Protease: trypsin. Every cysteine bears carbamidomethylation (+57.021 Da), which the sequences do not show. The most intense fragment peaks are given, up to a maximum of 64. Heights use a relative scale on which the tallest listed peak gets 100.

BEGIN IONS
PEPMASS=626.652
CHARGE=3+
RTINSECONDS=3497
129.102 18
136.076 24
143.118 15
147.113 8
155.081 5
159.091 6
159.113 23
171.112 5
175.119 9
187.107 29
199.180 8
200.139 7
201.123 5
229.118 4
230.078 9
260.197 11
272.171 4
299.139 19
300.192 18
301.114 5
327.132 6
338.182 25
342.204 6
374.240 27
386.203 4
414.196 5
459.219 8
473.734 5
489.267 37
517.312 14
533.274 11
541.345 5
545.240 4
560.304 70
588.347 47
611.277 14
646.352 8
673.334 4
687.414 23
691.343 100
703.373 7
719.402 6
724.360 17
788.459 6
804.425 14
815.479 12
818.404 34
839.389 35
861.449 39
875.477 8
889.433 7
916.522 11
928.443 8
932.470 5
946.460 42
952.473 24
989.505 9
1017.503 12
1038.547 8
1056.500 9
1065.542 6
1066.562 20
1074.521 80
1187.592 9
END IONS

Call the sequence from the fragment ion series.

Given a precursor m/z of 626.652 and a charge of 3+, the neutral mass equals 1876.934 Da.

y series, read from the C-terminus, starting from water plus a proton (19.018):
y1 147.113: +128.095 = K
y2 260.197: +113.084 = L/I
y3 374.240: +114.043 = N
y4 489.267: +115.027 = maybe D
y5 560.304: +71.037 = A
y6 691.343: +131.039 = M
y7 804.425: +113.082 = L/I
y8 861.449: +57.024 = G
y9 932.470: +71.021 = A
y10 989.505: +57.035 = G
Between the last y ion and the whole peptide (MH+): 888.44 = unidentified residues

In the b series, reading runs from the N-terminus and begins at a proton (1.007):
b2 200.139: +199.132 = a gap (could be A + K, in either order)
b? 533.274: +333.135 = a gap (could be F + W, in either order)
b? 646.352: +113.078 = L/I
b? 703.373: +57.021 = G
b? 818.404: +115.031 = D
b? 889.433: +71.029 = A
b? 946.460: +57.027 = G
b? 1017.503: +71.043 = A
b? 1074.521: +57.018 = G
b? 1187.592: +113.071 = L/I

Partial sequence: (199.132 Da)(333.135 Da)LGDAGAGLMA(115.027 Da)NLK. Leu and Ile weigh the same, so both are written L.

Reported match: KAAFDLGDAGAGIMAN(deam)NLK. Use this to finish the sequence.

Gap 199.132 -> KA (199.132)
Gap 333.135 -> AFD (333.132)
Gap 115.027 -> N(deam) (115.027)
Total: 1876.935 Da calculated, 1876.934 Da from the precursor.

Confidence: 95%
Peak annotations: {"147.11": "y1", "260.20": "y2", "374.24": "y3", "489.27": "y4", "560.30": "y5", "691.34": "y6", "804.43": "y7", "861.45": "y8", "932.47": "y9", "989.51": "y10", "673.33": "y14++", "200.14": "b2", "533.27": "b5", "646.35": "b6", "703.37": "b7", "818.40": "b8", "889.43": "b9", "946.46": "b10", "473.73": "b10++", "1017.50": "b11", "1074.52": "b12", "1187.59": "b13", "129.10": "y1-H2O", "928.44": "b10-H2O", "1056.50": "b12-H2O", "143.12": "int LG-CO", "171.11": "int LG", "201.12": "int DL-CO", "229.12": "int DL", "230.08": "int N(deam)N", "301.11": "int AN(deam)N", "414.20": "int AN(deam)NL"}